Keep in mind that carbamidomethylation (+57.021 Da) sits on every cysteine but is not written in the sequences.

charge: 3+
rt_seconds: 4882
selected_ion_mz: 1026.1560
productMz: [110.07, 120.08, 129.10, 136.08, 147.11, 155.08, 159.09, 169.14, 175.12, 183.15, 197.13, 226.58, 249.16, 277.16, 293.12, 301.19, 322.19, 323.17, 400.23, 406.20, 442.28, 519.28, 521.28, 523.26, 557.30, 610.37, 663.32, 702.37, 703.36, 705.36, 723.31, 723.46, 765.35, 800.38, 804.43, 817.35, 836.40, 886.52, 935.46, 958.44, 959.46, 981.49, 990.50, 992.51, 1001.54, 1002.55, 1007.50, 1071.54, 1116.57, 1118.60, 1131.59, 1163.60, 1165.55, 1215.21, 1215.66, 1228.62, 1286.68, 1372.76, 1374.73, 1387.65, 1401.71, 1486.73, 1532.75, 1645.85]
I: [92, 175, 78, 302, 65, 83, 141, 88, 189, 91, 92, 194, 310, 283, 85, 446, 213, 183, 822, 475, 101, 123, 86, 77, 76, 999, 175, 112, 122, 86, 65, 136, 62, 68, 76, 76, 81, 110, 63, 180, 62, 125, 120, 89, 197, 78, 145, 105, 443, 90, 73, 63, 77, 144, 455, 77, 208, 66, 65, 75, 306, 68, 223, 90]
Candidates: {"AYSDWGHISDAIAVYDQLISAHPEDFR": 0.90}
PTMs: none; Precursor mass error: +3.2 ppm; Explained intensity: 19%; Cleavages seen: 9 of 26; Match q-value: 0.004
Peak annotations: 175.12 y(1); 322.19 y(2); 663.32 y(5); 800.38 y(6); 958.44 y(8); 1071.54 y(9); 817.35 b(7); 1387.65 b(13); 1486.73 b(14); 705.36 y(12)-H2O++; 836.40 y(14)-H2O++; 110.07 immonium H; 120.08 immonium F; 136.08 immonium Y; 159.09 immonium W

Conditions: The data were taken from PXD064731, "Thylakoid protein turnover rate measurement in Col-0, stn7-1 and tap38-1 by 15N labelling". Sample: Arabidopsis thaliana. Thylakoid proteins reduced (TCEP), alkylated (iodoacetamide), trypsin in-solution digest, C18 desalting; nano-LC (Ultimate 3000, PepMap C18) on Orbitrap Exploris 240 with a long acetonitrile gradient; 15N metabolic labelling for turnover. Recorded for this sample: strain: Col-0; genotype: wild type; treatment: 15N metabolic labelling. Cleavage enzyme: trypsin. Acquisition: HCD on Orbitrap Exploris 240.